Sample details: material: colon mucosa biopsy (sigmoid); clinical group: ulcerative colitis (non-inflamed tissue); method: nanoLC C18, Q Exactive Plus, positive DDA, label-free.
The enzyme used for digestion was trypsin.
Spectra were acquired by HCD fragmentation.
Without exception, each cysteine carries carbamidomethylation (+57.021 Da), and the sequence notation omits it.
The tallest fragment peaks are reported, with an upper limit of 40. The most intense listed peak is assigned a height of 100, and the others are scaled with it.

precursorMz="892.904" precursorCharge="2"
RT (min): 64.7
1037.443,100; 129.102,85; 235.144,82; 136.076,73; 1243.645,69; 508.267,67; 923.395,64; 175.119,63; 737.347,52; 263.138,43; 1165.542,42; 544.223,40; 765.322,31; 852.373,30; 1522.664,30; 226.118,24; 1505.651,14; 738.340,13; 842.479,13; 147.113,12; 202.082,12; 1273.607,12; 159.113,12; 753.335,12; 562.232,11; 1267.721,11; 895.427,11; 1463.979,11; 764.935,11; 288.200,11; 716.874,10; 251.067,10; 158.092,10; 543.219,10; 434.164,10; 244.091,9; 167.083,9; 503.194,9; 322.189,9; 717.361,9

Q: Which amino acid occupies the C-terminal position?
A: R (arginine).

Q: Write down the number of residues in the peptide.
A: It contains 14 residues.

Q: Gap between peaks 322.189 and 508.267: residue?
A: The spacing comes out at 186.078. That corresponds to tryptophan (W), residue mass 186.079.

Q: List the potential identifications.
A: YVENNKNADNDWFR, 0.99

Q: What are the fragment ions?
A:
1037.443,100 y8; 129.102,85 unknown; 235.144,82 a2; 136.076,73 Imm-Y; 1243.645,69 unknown; 508.267,67 y3; 923.395,64 y7; 175.119,63 y1; 737.347,52 y5; 263.138,43 b2; 1165.542,42 y9; 544.223,40 unknown; 765.322,31 unknown; 852.373,30 y6; 1522.664,30 y12; 226.118,24 unknown; 1505.651,14 y12-17; 738.340,13 unknown; 842.479,13 unknown; 147.113,12 unknown; 202.082,12 unknown; 1273.607,12 unknown; 159.113,12 unknown; 753.335,12 y12-17^2+; 562.232,11 unknown; 1267.721,11 unknown; 895.427,11 unknown; 1463.979,11 unknown; 764.935,11 unknown; 288.200,11 unknown; 716.874,10 unknown; 251.067,10 unknown; 158.092,10 y1-17; 543.219,10 unknown; 434.164,10 unknown; 244.091,9 EN internal; 167.083,9 unknown; 503.194,9 unknown; 322.189,9 y2; 717.361,9 unknown

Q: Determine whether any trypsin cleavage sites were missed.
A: 1 in total, after K6.

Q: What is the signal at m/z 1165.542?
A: The peak at m/z 1165.542 is y9: the last 9 residues (KNADNDWFR), charge 1+.

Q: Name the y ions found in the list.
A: y1, y2, y3, y5, y6, y7, y8, y9 and y12.